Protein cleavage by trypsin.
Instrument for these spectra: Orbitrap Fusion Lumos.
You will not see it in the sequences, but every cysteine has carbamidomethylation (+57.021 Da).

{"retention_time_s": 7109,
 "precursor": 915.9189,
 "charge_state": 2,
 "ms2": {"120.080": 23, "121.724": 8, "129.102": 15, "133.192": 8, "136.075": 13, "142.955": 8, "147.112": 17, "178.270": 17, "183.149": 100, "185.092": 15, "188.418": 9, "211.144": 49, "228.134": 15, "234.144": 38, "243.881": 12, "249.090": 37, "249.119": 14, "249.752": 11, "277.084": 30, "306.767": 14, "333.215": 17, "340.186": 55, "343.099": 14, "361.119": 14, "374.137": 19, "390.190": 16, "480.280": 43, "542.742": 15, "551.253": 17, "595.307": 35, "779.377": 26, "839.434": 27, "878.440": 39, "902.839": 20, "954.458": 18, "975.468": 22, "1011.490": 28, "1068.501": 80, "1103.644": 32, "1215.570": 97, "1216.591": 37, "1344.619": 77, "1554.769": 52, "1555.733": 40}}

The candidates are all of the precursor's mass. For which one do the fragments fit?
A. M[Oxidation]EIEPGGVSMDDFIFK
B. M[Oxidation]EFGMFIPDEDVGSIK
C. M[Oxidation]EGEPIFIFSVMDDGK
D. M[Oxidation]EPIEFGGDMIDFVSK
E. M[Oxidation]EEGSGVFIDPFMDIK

D. b and y ions matched in the spectrum: 4 for A, 3 for B, 4 for C, 14 for D and 3 for E.

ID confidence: 99%
What each peak is:
120.080 → imm(F)
129.102 → y1-H2O
147.112 → y1
183.149 → internal-PI-CO
211.144 → internal-PI
234.144 → y2
249.090 → a2
277.084 → b2
333.215 → y3
340.186 → internal-EPI
361.119 → internal-GGDM
374.137 → b3
480.280 → y4
595.307 → y5
839.434 → y7
954.458 → y8
1011.490 → y9
1068.501 → y10
1215.570 → y11
1344.619 → y12
1554.769 → y14